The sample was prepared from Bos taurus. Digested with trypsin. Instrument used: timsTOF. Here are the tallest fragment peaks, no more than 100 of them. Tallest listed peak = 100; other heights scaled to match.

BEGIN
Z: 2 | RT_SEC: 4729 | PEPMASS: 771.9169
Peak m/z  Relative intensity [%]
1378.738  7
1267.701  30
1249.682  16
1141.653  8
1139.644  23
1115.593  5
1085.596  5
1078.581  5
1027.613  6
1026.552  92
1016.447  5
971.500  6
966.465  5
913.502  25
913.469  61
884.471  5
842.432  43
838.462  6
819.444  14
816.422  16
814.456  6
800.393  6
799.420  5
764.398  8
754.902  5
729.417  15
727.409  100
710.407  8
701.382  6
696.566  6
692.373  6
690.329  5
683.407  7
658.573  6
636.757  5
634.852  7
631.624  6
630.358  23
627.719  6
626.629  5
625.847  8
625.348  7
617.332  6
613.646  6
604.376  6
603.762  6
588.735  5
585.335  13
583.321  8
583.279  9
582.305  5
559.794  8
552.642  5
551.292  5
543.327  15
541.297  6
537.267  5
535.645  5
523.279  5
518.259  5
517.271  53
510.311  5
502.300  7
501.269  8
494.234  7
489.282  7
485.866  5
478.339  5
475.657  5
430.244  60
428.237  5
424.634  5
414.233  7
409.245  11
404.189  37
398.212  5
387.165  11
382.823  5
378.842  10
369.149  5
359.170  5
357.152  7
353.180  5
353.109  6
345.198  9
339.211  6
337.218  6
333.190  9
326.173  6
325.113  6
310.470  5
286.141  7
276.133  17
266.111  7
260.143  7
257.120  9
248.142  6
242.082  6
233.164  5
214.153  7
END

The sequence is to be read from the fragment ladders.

Neutral precursor mass: 1541.819 Da, from m/z 771.9169 at charge 2+.

Start at 19.018 (water plus a proton) and follow the y series from the C-terminus:
y2 333.190: +314.172 = a gap consistent with K + W
y3 430.244: +97.054 = P
y4 543.327: +113.083 = L/I
y6 727.409: +184.082 = a gap consistent with P + S
y7 842.432: +115.023 = D
y9 1026.552: +184.120 = a gap consistent with A + L/I
y10 1139.644: +113.092 = L/I
y11 1267.701: +128.057 = Q
Remainder from the last y ion to MH+: 275.13 = a gap consistent with F + Q, or K + M(+15.99)

In the b series, reading runs from the N-terminus and begins at a proton (1.007):
b2 276.133: +275.126 = a gap consistent with F + Q, or K + M(+15.99)
b3 404.189: +128.056 = Q
b4 517.271: +113.082 = L/I
b5 630.358: +113.087 = L/I
b6 701.382: +71.024 = A
b7 816.422: +115.040 = D
b8 913.469: +97.047 = P

Across the two ladders, b 913.469 to the complement of y 543.327: 87.04 = S

Partial sequence: [275.126 Da]QLLADPSLP[314.172 Da]. Leu and Ile weigh the same, so both are written L.

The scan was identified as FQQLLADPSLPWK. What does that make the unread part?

FQ weighs 275.127, for the gap of 275.126.
WK weighs 314.174, for the gap of 314.172.
Whole peptide: calculated 1541.824 Da, measured 1541.819.

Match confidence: 0.99
Fragment annotation:
a2: 248.14
b2: 276.13
y2: 333.19
b3-NH3: 387.17
b3: 404.19
y3: 430.24
a4: 489.28
b4: 517.27
y4: 543.33
y11-H2O++: 625.35
y11-NH3++: 625.85
b5: 630.36
b6: 701.38
y6: 727.41
b7: 816.42
y7: 842.43
b8: 913.47
y9: 1026.55
y10: 1139.64
y11-H2O: 1249.68
y11: 1267.70
y12-NH3: 1378.74